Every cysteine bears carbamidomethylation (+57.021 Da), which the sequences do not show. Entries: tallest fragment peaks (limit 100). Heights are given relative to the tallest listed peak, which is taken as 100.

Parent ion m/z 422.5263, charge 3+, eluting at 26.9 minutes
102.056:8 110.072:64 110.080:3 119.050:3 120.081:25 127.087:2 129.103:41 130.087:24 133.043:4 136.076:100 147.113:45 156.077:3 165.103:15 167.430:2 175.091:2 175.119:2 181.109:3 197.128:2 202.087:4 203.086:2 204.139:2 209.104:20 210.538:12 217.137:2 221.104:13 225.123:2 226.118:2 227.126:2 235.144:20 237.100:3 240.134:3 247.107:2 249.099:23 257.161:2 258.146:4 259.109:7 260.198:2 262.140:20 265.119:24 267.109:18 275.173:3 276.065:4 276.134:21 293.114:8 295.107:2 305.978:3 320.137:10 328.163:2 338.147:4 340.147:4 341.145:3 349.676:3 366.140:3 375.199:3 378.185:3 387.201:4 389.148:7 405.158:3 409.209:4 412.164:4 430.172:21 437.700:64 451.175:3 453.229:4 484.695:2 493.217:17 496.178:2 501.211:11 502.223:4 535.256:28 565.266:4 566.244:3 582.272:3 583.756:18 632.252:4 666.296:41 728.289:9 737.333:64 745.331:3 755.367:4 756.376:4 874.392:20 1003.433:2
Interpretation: VYEHAMLCDK - 99%
Modified residues: only the fixed ones
Theoretical neutral mass: 1264.5580 Da
Precursor error: -0.8 ppm
Explained intensity: 78%
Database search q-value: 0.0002
Measured neutral mass: 1264.557 Da
Peak labels: imm(E) 102.056, imm(H) 110.072, y1-H2O 129.103, y1-NH3 130.087, imm(C(cam)) 133.043, imm(Y) 136.076, y1 147.113, internal AM-CO 175.091, internal HA-CO 181.109, internal AM 203.086, internal HA 209.104, a2 235.144, internal EH-H2O 249.099, y2 262.140, internal YE-CO 265.119, internal EH 267.109, internal CD 276.065, internal YE 293.114, internal EHA-H2O 320.137, internal EHA 338.147, internal HAM 340.147, internal LCD 389.148, internal YEH-H2O 412.164, internal YEH 430.172, y7^2+ 437.700, internal HAML 453.229, y8-H2O^2+ 493.217, internal YEHA 501.211, y8^2+ 502.223, y4 535.256, b5-H2O 582.272, y9^2+ 583.756, y5 666.296, y6 737.333, y7 874.392, y8 1003.433

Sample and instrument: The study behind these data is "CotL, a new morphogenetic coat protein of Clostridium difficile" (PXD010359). Organism of origin: Clostridioides difficile 630. The protease here was trypsin. The spectra come from Q Exactive HF, and fragmentation was by HCD.